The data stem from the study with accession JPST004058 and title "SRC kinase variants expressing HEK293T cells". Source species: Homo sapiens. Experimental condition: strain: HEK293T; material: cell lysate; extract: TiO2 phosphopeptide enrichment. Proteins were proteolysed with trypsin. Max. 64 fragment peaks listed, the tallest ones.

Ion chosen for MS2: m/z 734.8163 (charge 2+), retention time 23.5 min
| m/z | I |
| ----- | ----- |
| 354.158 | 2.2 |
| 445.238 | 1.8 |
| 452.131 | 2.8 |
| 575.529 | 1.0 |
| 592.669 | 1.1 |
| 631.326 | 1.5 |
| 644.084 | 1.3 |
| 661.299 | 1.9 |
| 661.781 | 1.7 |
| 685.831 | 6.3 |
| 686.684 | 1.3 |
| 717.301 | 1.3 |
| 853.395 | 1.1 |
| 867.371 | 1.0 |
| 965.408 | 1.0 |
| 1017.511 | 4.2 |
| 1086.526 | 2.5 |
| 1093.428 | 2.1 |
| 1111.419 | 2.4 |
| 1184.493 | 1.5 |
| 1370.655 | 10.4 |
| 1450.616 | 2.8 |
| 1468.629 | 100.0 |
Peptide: FHS(ph)PSTTWSPNK (highly likely)
Formula: C63H90N17O22P | Calculated mass: 1467.6184 Da | Error: -0.2 ppm | Explained intensity: 78% | Taxon: Homo sapiens | Precursor neutral mass: 1467.618 Da | Residues the ladder does not order: F1-H2, P4-W8, P10-K12
Fragment annotation: 1468.629: precursor, 685.831: precursor-H3PO4(2+), 452.131: b3, 1086.526: y10-H3PO4, 1111.419: b9, 354.158: b3-H3PO4, 445.238: y4, 1184.493: y10